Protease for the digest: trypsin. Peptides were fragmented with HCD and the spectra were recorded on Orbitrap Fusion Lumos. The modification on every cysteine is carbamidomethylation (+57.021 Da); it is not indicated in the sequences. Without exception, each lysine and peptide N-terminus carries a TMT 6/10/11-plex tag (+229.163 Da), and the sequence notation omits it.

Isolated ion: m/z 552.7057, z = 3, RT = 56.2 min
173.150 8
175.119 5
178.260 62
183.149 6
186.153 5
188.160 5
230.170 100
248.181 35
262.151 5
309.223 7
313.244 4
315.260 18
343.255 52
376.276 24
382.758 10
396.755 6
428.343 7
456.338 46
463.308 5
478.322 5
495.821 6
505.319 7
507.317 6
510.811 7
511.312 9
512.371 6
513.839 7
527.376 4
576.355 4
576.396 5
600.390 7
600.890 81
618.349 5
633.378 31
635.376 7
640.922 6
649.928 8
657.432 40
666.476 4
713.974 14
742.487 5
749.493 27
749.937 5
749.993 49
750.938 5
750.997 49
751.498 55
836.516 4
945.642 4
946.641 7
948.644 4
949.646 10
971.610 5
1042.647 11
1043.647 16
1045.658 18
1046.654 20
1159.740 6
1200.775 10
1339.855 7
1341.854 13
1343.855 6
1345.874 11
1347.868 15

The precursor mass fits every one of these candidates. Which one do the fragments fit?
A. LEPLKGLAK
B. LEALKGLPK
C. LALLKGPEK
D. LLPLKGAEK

LLPLKGAEK, labeled D.

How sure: high, 99%
Fragment annotation:
* 230.170 = tag ion
* 315.260 = a1
* 343.255 = b1
* 376.276 = y1
* 428.343 = a2
* 456.338 = b2
* 495.821 = y5++
* 505.319 = y2
* 512.371 = b5++
* 576.355 = y3
* 576.396 = b7++
* 600.890 = y7++
* 633.378 = y4
* 640.922 = b8++
* 657.432 = y8++
* 666.476 = b4
* 1200.775 = y7